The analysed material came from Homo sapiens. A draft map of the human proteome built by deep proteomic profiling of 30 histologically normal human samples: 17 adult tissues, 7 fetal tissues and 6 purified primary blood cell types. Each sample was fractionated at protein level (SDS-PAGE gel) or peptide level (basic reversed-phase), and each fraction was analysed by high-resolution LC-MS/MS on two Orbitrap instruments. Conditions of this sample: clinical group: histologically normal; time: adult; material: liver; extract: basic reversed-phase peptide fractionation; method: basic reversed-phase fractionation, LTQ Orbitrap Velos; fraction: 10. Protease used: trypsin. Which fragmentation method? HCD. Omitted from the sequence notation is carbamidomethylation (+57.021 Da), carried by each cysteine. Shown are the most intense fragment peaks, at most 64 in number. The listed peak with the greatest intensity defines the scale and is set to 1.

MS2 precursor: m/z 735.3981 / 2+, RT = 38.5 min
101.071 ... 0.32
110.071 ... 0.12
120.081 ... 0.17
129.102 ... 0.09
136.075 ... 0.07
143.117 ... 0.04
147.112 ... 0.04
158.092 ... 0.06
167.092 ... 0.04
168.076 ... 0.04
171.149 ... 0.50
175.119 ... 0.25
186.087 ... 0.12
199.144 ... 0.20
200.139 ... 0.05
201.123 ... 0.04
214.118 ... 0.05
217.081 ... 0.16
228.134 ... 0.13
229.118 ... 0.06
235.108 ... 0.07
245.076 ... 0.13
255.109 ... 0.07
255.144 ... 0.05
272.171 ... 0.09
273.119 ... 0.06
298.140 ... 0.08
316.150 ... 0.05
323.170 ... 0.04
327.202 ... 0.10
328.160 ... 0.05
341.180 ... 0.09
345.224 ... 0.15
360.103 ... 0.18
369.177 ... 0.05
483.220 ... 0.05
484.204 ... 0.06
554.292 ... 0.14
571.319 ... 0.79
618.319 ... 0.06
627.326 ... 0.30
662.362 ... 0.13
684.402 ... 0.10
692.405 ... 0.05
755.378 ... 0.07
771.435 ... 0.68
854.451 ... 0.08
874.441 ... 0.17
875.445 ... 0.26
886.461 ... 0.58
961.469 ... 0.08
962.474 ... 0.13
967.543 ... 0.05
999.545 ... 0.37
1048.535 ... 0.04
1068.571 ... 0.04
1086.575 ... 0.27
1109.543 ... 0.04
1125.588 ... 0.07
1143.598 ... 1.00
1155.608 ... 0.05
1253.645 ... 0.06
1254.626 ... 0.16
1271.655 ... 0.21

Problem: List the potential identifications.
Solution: VVQGSLDSLPQ(+0.98)AVR
How sure: confident
Could also be: none close

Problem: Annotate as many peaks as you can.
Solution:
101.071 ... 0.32 imm Q
110.071 ... 0.12 n/a
120.081 ... 0.17 n/a
129.102 ... 0.09 n/a
136.075 ... 0.07 n/a
143.117 ... 0.04 n/a
147.112 ... 0.04 n/a
158.092 ... 0.06 y1-NH3
167.092 ... 0.04 n/a
168.076 ... 0.04 n/a
171.149 ... 0.50 a2
175.119 ... 0.25 y1
186.087 ... 0.12 internal QG
199.144 ... 0.20 b2
200.139 ... 0.05 internal VQ-CO
201.123 ... 0.04 internal SL
214.118 ... 0.05 n/a
217.081 ... 0.16 n/a
228.134 ... 0.13 internal VQ
229.118 ... 0.06 internal LD
235.108 ... 0.07 n/a
245.076 ... 0.13 n/a
255.109 ... 0.07 internal QGS-H2O
255.144 ... 0.05 n/a
272.171 ... 0.09 n/a
273.119 ... 0.06 internal QGS
298.140 ... 0.08 internal PQ(+0.98)A
316.150 ... 0.05 internal SLD
323.170 ... 0.04 n/a
327.202 ... 0.10 b3
328.160 ... 0.05 n/a
341.180 ... 0.09 n/a
345.224 ... 0.15 y3
360.103 ... 0.18 n/a
369.177 ... 0.05 n/a
483.220 ... 0.05 n/a
484.204 ... 0.06 n/a
554.292 ... 0.14 y5-NH3
571.319 ... 0.79 y5
618.319 ... 0.06 n/a
627.326 ... 0.30 y12-H2O++
662.362 ... 0.13 n/a
684.402 ... 0.10 y6
692.405 ... 0.05 n/a
755.378 ... 0.07 n/a
771.435 ... 0.68 y7
854.451 ... 0.08 n/a
874.441 ... 0.17 n/a
875.445 ... 0.26 n/a
886.461 ... 0.58 y8
961.469 ... 0.08 n/a
962.474 ... 0.13 n/a
967.543 ... 0.05 n/a
999.545 ... 0.37 y9
1048.535 ... 0.04 n/a
1068.571 ... 0.04 y10-H2O
1086.575 ... 0.27 y10
1109.543 ... 0.04 n/a
1125.588 ... 0.07 n/a
1143.598 ... 1.00 y11
1155.608 ... 0.05 n/a
1253.645 ... 0.06 y12-H2O
1254.626 ... 0.16 y12-NH3
1271.655 ... 0.21 y12